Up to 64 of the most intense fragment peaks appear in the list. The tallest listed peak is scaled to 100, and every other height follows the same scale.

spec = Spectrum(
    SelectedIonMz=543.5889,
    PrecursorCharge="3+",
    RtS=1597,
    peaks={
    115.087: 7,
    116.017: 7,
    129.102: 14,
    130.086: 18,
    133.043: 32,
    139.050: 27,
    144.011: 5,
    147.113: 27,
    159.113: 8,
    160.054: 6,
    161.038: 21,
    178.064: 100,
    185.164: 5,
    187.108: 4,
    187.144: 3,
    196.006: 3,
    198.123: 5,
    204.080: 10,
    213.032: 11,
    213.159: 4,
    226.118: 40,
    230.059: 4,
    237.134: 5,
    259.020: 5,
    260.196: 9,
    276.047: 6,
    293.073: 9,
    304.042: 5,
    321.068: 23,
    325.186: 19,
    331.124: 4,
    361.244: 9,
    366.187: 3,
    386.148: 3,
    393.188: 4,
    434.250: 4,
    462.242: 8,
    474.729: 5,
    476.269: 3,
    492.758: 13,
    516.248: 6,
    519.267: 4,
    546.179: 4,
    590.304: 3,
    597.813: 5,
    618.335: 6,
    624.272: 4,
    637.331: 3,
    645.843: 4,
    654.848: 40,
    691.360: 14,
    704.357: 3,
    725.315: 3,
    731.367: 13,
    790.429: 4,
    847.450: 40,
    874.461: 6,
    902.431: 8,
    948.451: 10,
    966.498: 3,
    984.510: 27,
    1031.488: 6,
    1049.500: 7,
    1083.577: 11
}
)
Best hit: C[Carbamidomethyl]C[Carbamidomethyl]PQVHGVTNDTIK, 99%
PTMs: carbamidomethylation on C1 and carbamidomethylation on C2
Error: +0.1 ppm
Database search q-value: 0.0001
Source protein: Histidine ammonia-lyase (HAL, A0A671U271)
Observed mass: 1627.745 Da
Stretches of unproven order: P3-Q4, T9-N10
What each peak is: 847.450 y8+, 654.848 y12++, 226.118 int. PQ, 133.043 a1+, 147.113 y1+, 984.510 y9+, 321.068 b2+, 325.186 int. PQV, 130.086 y1-NH3+, 129.102 y1-H2O+, 691.360 y6+, 492.758 y9++, 1083.577 y10+, 293.073 a2+, 361.244 y3+, 260.196 y2+, 462.242 int. PQVH, 618.335 int. PQVHGV, 597.813 y11-NH3++, 198.123 int. PQ-CO, 237.134 int. VH, 790.429 y7+, 546.179 b4+, 519.267 int. PQVHG, 331.124 int. TND, 645.843 y12-H2O++, 386.148 int. C[Carbamidomethyl]PQ, 966.498 y9-H2O+, 476.269 y4+

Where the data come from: The sample was prepared from Sparus aurata. Conditions of this sample: material: liver; trial: net handling; time: 45 days. Enzyme: trypsin. MS instrument: Q Exactive.